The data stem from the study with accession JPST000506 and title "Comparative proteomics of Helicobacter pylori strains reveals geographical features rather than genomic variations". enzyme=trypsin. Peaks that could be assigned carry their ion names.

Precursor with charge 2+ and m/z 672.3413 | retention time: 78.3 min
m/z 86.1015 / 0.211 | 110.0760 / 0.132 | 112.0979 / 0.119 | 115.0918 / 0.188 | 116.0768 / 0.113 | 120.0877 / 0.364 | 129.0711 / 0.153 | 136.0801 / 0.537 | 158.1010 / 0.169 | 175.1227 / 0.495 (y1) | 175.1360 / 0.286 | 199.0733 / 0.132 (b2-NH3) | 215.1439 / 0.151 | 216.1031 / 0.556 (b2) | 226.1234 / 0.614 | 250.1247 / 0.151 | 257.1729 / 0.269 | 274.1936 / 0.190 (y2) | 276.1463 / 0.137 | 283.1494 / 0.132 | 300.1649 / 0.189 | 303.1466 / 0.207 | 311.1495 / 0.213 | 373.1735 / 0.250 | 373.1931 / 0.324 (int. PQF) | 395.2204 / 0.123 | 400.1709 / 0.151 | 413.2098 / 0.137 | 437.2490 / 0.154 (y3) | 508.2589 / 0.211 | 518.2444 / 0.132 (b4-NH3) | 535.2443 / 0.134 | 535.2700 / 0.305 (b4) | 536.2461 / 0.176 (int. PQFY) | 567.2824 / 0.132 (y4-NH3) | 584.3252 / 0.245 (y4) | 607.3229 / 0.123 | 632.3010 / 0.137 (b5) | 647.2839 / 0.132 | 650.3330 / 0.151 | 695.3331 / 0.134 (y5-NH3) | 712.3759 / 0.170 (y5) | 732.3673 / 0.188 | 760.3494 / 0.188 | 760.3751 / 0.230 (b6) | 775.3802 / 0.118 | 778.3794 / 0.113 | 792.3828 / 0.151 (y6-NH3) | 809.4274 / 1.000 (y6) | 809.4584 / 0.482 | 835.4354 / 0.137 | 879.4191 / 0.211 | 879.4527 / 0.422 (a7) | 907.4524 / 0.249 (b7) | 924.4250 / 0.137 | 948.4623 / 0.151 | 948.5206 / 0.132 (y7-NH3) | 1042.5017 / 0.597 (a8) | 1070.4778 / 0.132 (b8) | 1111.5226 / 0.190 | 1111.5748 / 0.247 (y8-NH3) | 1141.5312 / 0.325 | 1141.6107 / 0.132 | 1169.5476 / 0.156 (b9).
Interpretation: TNYRPQFYVR
Conf.: almost certain, 99%
Other possibilities: none found
Elemental formula: C62H90N18O16; Theoretical neutral mass: 1342.6782 Da; Precursor error: -7.6 ppm; Share of listed intensity explained: 45%; Backbone bonds with an ion: 7 of 9; Protein match: Elongation factor Tu (tuf, P56003); Location: 330-339; Species: Helicobacter pylori; Cleavage: one end was not made by the enzyme; Residues the ladder does not order: T1-N2, Y3-R4